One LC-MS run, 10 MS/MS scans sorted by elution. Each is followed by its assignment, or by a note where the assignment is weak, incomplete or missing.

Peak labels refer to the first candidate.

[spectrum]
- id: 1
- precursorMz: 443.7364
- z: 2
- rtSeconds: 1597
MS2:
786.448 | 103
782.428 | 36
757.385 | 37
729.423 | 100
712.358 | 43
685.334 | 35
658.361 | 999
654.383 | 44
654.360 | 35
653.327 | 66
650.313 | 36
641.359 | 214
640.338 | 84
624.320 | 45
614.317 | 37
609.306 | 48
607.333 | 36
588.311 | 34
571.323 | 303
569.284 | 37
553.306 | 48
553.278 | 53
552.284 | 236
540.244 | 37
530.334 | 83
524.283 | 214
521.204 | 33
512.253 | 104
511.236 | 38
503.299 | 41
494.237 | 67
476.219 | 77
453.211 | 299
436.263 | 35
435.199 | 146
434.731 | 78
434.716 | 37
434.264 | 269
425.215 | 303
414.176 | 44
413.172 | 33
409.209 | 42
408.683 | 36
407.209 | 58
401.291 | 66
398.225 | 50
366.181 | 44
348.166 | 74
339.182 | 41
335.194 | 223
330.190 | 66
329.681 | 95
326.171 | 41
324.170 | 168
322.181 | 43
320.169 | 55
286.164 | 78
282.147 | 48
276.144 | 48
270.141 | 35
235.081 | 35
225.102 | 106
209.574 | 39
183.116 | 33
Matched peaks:
internal SH 225.10
y5++ 286.16
internal SHV 324.17
y6++ 329.68
y3 335.19
a4 425.22
y4 434.26
prec-H2O++ 434.73
b4-H2O 435.20
b4 453.21
a5 524.28
b5 552.28
y5-H2O 553.31
y5 571.32
y6-H2O 640.34
b6 653.33
y6 658.36
Putative IDs: {"DLSHVTSK": "secure"}
Modified residues: none
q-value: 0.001
Cleavage: one end was not made by the enzyme
Order taken from the database: D1-L2, S7-K8

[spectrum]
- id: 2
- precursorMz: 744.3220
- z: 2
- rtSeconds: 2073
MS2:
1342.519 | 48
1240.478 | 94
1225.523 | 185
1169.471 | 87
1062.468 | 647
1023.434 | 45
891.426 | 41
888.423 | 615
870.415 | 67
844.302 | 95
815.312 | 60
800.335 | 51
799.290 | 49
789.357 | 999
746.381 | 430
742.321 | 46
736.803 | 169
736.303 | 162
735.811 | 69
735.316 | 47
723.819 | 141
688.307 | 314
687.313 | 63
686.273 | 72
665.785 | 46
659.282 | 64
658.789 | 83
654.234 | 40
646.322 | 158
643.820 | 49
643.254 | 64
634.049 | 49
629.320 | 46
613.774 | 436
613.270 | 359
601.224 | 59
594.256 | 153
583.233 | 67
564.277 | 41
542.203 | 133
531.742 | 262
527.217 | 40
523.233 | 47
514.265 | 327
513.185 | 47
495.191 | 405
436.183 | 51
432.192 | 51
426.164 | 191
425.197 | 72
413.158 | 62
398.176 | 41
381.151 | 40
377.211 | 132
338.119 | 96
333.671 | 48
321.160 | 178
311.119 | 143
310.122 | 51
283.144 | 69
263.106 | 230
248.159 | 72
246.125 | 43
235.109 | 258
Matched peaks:
a2 235.11
y2 248.16
b2 263.11
internal YC(+71.04)-CO 310.12
internal YC(+71.04) 338.12
a3 398.18
internal TC(+71.04)H 413.16
b3 426.16
y4 514.27
y8-NH3++ 523.23
y8++ 531.74
internal TC(+71.04)HE 542.20
y9++ 613.27
y9++ iso1 613.77
y5 688.31
prec-H2O++ 735.32
prec-NH3++ 735.81
y6 789.36
b6 800.34
y7-H2O 870.42
y7 888.42
y8 1062.47
y9 1225.52
b9 1240.48
Putative IDs: {"DFYC(+71.04)VTC(+71.04)HETK": "secure"}
Modified residues: propionamide on C4 and propionamide on C7
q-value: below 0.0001
Cleavage: one end was not made by the enzyme
Order taken from the database: D1-F2, H8-E9, T10-K11

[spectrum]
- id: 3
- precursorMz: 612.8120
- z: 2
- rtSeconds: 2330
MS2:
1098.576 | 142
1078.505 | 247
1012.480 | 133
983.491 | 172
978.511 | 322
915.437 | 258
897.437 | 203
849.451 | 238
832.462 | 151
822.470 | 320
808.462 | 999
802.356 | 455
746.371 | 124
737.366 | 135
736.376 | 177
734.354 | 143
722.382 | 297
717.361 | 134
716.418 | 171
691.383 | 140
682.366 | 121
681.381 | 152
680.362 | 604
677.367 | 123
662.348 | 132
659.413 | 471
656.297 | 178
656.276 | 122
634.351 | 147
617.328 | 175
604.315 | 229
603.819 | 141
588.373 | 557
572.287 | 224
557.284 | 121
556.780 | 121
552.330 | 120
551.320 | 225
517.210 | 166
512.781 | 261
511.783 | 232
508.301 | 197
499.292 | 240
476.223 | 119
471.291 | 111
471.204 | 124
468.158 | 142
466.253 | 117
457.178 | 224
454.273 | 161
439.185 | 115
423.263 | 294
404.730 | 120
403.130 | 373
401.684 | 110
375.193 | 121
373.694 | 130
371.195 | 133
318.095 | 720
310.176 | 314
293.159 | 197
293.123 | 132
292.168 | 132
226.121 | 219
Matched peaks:
y2-H2O 292.17
y2 310.18
b3 318.10
internal EQI 371.20
b7++ 401.68
y6++ 404.73
y3 423.26
y7++ 454.27
y8++ 511.78
y4 551.32
b6-H2O 656.30
y5-H2O 662.35
y5 680.36
b7 802.36
y6 808.46
b8-H2O 897.44
b8 915.44
b9 1078.51
Putative IDs: {"SDDVKEQIYK": "secure"}
Modified residues: none
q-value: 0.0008
Cleavage: one end was not made by the enzyme
Order taken from the database: S1-D2

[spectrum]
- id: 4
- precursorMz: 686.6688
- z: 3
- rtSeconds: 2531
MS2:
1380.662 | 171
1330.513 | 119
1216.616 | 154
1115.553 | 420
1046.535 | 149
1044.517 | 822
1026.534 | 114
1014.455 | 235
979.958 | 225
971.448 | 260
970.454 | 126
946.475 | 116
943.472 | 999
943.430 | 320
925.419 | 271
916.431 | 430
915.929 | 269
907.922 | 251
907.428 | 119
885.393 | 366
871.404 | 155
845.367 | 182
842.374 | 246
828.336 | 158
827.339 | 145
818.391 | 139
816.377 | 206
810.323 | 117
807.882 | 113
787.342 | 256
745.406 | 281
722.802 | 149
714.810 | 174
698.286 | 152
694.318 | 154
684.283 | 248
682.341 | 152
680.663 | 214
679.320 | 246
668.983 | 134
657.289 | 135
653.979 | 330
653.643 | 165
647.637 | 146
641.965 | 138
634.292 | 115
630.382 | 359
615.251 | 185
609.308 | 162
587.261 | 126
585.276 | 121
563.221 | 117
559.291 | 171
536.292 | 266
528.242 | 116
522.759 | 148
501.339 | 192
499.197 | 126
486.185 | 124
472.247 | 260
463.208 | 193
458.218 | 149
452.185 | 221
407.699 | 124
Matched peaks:
internal AQHD 452.19
b8-H2O++ 463.21
y8++ 472.25
y4 501.34
y9++ 522.76
y5 630.38
y17+++ 653.64
y17+++ iso1 653.98
b12++ 657.29
b6 679.32
prec-H2O+++ 680.66
b13++ 714.81
y6 745.41
y14++ 816.38
b15-NH3++ 827.34
b7 842.37
y15-H2O++ 871.40
y16-NH3++ 907.43
y16-NH3++ iso1 907.92
y16++ 915.93
y16++ iso1 916.43
b8-H2O 925.42
b8 943.43
y8 943.47
y17-NH3++ 971.45
y17++ 979.96
b9 1014.46
y9 1044.52
y10 1115.55
y11 1216.62
Putative IDs: {"VQAQHDYTATDT(-18.01)DELQLK": "uncertain", "VQAQHDYTATD(-18.01)TDELQLK": "outside chance"}
Too few site-determining ions to place the modification firmly.

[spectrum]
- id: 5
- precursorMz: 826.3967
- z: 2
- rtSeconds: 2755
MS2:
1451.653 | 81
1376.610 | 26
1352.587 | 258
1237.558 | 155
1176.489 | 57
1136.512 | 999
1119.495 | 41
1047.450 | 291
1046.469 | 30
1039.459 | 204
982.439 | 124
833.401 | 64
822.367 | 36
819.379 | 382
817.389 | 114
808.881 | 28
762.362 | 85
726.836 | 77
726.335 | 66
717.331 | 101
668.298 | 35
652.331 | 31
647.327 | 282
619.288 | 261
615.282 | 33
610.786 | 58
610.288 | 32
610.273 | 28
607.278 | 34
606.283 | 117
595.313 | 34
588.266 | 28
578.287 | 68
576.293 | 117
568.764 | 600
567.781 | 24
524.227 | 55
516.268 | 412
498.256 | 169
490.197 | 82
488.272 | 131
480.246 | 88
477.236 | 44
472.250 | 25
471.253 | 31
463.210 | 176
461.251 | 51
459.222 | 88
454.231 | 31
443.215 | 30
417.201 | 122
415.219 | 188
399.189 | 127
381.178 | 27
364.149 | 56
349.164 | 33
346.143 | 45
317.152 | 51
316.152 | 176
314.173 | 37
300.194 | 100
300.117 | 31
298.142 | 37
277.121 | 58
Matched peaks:
internal VDT-H2O 298.14
b3 300.19
internal VVD 314.17
internal VDT 316.15
y2 349.16
b4 415.22
y3 463.21
a5 488.27
internal PGYGD 490.20
b5-H2O 498.26
b5 516.27
y10++ 568.76
y4 576.29
b6-H2O 595.31
y11-H2O++ 610.27
y11++ 619.29
y5 647.33
b7-H2O 652.33
y12-NH3++ 668.30
y13-H2O++ 717.33
y13++ 726.34
y13++ iso1 726.84
y6 762.36
prec-H2O++ 817.39
y7 819.38
b8 833.40
y8 982.44
y9 1039.46
y10-NH3 1119.50
y10 1136.51
y11 1237.56
y12 1352.59
y13 1451.65
Putative IDs: {"TVVDTPGYGDAINC(+71.04)R": "secure"}
Modified residues: propionamide on C14
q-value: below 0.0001
Cleavage: one end was not made by the enzyme
Order taken from the database: T1-V2, C14-R15

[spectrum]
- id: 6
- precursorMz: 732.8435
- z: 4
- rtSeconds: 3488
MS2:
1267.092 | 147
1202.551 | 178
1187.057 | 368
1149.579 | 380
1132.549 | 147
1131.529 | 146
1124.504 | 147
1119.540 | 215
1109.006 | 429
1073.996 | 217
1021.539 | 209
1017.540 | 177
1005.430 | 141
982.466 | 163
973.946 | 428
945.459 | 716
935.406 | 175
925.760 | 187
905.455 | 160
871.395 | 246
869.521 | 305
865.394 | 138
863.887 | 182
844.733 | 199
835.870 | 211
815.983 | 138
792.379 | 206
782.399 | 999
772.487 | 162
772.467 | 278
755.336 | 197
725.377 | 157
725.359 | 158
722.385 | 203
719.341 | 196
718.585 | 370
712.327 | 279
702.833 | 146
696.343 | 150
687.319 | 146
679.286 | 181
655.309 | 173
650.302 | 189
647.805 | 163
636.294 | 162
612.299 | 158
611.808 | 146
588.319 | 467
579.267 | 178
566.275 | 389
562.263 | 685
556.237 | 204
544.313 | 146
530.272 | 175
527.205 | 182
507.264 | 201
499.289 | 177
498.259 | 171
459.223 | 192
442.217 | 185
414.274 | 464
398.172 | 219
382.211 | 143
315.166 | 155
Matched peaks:
internal SAGV 315.17
b5 398.17
y4 414.27
internal HSQC(+71.04) 527.21
b7 556.24
y9++ 566.28
y5 588.32
b9 712.33
y27++++ 718.59
y6 725.38
y7 782.40
b18++ 863.89
y8 945.46
y16++ 973.95
b12 982.47
y19++ 1109.01
y21++ 1187.06
Putative IDs: {"GPN(+0.98)GASAGVAAQHSQC(+71.04)FAAWYGHC(+71.04)PGLK": "favoured"}

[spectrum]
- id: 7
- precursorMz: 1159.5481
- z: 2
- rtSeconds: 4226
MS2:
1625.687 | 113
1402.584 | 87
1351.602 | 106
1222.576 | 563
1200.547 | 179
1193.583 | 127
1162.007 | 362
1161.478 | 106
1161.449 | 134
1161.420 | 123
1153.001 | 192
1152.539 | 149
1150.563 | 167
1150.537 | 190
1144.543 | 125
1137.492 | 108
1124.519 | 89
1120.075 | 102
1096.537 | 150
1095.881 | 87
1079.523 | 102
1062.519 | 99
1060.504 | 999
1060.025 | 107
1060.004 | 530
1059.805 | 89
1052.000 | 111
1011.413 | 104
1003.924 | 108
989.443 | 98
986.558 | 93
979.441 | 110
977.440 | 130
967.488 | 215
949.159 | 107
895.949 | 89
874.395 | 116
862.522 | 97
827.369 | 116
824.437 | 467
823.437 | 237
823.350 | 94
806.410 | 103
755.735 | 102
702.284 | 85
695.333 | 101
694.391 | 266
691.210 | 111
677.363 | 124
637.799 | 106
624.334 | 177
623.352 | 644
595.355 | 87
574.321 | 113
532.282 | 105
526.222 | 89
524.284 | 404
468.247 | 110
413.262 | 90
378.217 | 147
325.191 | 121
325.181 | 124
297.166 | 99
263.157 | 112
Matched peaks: -
Putative IDs: no reliable match

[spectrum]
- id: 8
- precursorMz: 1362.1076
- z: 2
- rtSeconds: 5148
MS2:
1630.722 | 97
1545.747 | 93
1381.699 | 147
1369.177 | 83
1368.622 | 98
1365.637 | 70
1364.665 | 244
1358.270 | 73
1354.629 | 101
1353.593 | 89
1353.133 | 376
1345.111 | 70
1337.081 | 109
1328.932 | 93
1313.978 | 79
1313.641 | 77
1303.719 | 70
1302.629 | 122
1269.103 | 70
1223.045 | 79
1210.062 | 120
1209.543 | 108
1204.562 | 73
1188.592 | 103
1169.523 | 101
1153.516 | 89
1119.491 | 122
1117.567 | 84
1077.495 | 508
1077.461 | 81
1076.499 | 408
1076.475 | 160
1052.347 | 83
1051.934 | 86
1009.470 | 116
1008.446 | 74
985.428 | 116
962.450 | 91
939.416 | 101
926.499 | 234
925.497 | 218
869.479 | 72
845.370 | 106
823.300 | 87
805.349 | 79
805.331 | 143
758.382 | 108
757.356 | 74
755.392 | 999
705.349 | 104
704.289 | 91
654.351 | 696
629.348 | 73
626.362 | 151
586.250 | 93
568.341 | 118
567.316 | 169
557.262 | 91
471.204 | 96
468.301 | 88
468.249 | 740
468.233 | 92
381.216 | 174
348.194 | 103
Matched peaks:
y3 381.22
y4 468.25
b5 557.26
y5 567.32
y6 654.35
b6 704.29
y7 755.39
y14-H2O++ 757.36
b7 805.33
y9 925.50
y9 iso1 926.50
y10 1076.50
y10 iso1 1077.50
b20-H2O++ 1119.49
y22++ 1269.10
prec-H2O++ 1353.13
prec-NH3++ 1353.59
b14-NH3 1630.72
Putative IDs: {"ADQELM(+15.99)TYSHDNIIC(+47.98)GITSVSFSK": "uncertain"}

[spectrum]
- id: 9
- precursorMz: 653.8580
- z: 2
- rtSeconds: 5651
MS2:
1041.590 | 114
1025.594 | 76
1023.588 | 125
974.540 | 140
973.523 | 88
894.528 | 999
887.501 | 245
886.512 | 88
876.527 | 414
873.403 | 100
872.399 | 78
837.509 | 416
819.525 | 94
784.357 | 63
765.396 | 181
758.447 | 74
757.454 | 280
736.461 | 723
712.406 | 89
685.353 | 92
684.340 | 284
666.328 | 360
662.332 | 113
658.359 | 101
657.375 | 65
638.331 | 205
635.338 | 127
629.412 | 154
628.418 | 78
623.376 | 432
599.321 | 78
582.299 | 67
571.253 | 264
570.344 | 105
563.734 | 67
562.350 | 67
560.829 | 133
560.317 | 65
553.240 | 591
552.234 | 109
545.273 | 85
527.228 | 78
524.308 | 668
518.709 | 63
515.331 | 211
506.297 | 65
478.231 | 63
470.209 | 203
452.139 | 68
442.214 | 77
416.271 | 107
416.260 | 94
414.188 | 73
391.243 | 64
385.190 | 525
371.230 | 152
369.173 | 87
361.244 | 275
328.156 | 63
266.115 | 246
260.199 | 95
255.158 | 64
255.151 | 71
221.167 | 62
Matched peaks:
y2 260.20
b3 266.12
y3 361.24
internal GTLV 371.23
b5 470.21
y4-H2O 506.30
y4 524.31
b6-H2O 553.24
y10-H2O++ 560.83
b6 571.25
y5 623.38
b7-H2O 666.33
b7 684.34
y6 736.46
b8-H2O 765.40
y7 837.51
y8-H2O 876.53
y8 894.53
y9-H2O 1023.59
y9 1041.59
Putative IDs: {"(-18.01)-EGPFGTLVYTIK": "favoured"}

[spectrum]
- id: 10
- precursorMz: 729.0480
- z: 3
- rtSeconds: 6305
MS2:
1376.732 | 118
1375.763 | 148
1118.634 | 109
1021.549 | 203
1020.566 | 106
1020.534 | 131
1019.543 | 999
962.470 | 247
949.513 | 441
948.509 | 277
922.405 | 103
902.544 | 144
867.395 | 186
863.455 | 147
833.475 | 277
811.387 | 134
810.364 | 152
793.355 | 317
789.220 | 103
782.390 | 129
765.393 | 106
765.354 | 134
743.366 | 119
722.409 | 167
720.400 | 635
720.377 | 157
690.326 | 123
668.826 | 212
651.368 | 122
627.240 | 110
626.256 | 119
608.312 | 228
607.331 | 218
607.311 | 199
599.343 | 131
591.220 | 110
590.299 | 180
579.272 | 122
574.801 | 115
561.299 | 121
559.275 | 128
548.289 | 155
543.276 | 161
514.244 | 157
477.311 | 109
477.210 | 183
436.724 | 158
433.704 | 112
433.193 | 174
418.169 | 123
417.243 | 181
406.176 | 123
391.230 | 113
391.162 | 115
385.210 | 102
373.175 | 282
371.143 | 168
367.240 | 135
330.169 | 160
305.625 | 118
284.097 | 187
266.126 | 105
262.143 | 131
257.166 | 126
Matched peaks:
y3 391.23
y7++ 417.24
b4-H2O 418.17
internal TNW(+3.99)A 477.21
y5 607.31
b5 626.26
y6 720.40
b7-NH3 793.36
b7 810.36
y7 833.48
b8 867.40
y8 948.51
b9-H2O 962.47
y9 1019.54
y10 1118.63
y13 1375.76
Putative IDs: {"GYTNW(+3.99)AIGLSVADLIESMLK": "probable"}
Modified residues: oxidation to kynurenine on W5
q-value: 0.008
Order taken from the database: G1-W5, A6-I7, L9-S10, E16-S17, M18-K20

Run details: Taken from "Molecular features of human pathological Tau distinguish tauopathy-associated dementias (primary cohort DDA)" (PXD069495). Organism(s): Homo sapiens. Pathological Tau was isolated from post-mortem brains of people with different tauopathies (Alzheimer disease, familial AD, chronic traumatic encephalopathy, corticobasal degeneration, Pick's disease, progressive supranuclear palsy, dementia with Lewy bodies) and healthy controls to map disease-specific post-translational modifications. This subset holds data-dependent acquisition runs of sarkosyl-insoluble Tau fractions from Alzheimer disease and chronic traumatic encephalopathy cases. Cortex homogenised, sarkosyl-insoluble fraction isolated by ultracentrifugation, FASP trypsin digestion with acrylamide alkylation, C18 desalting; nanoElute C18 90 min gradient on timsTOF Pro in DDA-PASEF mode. Sample conditions: material: cerebral cortex; clinical group: Alzheimer disease; extract: sarkosyl-insoluble fraction. The peptides come from proteins digested with trypsin. Spectra from timsTOF Pro.